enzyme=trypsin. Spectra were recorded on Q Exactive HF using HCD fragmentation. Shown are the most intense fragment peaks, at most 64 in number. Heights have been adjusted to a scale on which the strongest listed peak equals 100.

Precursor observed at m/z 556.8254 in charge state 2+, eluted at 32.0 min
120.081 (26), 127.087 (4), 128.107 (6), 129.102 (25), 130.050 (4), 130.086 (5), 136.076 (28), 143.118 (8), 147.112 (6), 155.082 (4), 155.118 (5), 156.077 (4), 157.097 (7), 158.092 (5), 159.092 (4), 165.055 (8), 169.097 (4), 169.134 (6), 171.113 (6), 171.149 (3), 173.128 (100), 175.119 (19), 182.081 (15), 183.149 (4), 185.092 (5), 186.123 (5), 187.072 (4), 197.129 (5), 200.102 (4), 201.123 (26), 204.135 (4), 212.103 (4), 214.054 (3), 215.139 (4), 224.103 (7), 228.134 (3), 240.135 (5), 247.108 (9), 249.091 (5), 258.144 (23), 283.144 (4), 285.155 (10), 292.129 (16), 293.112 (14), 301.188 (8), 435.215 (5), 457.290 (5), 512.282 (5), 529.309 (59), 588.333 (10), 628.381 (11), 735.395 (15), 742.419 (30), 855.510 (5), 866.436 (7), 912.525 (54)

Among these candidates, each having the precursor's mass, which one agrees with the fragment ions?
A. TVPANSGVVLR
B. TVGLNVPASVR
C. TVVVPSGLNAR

Choice B, TVGLNVPASVR. Counting the matched b and y ions gives 3 for A, 8 for B and 3 for C.

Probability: 99%
Fragment annotation:
| m/z | ion |
|---|---|
| 129.102 | internal-VG-CO |
| 143.118 | internal-GL-CO |
| 157.097 | internal-VG |
| 158.092 | y1-NH3 |
| 169.097 | internal-PA |
| 169.134 | internal-VP-CO |
| 171.113 | internal-GL |
| 173.128 | a2 |
| 175.119 | y1 |
| 197.129 | internal-VP |
| 201.123 | b2 |
| 228.134 | internal-LN |
| 240.135 | b3-H2O |
| 258.144 | b3 |
| 285.155 | internal-GLN |
| 512.282 | y5-NH3 |
| 529.309 | y5 |
| 628.381 | y6 |
| 742.419 | y7 |
| 855.510 | y8 |
| 912.525 | y9 |